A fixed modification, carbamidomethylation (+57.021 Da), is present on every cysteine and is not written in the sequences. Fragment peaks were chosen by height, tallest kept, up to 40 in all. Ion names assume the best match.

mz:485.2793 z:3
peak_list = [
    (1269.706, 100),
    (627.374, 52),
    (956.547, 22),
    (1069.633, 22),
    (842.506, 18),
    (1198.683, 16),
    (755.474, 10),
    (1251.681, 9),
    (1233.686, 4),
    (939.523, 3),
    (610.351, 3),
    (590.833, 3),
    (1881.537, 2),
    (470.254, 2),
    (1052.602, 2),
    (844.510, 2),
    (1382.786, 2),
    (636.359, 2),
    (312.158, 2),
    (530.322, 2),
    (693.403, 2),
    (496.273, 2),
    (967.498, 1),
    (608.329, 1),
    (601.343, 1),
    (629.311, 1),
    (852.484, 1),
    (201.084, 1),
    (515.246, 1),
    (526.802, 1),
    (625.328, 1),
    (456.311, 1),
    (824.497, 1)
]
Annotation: 1269.706 = y11, 627.374 = y5, 956.547 = y8, 1069.633 = y9, 842.506 = y7, 1198.683 = y10, 755.474 = y6, 1251.681 = y11-H2O, 939.523 = y8-NH3, 610.351 = y5-NH3, 590.833 = y10-H2O 2+, 1052.602 = y9-NH3, 1382.786 = y12, 530.322 = y4, 201.084 = internal AE, 526.802 = y9-NH3 2+, 824.497 = y7-H2O
Best match: AIAELNSKPILER [99%]
Mods: none
Elemental formula: C64H112N18O20
Theoretical neutral mass: 1452.8300 Da
Error: -9.6 ppm
Share of listed intensity explained: 90%
Cleavages seen: 9 of 12
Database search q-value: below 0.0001
Source protein: RRM domain-containing protein (PDIGIT_LOCUS10049, A0A9W4UMH0)
Species: Periconia digitata
Order not shown by the fragments: I10-R13

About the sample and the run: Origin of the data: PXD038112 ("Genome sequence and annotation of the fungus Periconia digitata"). The sample is from Periconia digitata. The sample: strain: Y3 (CNCM I-4278); material: mycelium. The protein sample was treated with trypsin for digestion. Instrument: timsTOF Pro.